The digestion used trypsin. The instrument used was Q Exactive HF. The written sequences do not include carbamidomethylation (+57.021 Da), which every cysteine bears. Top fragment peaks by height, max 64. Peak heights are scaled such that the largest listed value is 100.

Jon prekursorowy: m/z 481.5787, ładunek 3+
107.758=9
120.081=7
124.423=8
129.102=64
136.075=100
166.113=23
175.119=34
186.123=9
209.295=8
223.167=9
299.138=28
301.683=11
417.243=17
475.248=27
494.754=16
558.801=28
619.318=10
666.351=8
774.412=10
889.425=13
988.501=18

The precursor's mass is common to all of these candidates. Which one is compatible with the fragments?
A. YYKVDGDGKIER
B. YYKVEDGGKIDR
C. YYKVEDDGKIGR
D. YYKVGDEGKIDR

Option A, YYKVDGDGKIER.

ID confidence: 0.99
Fragment matches:
mz,ion
136.075,Y immonium
175.119,y(1)
558.801,y(10)++
299.138,a(2)
988.501,y(9)
417.243,y(3)
494.754,y(9)++
889.425,y(8)
301.683,y(5)++
774.412,y(7)
186.123,int. GK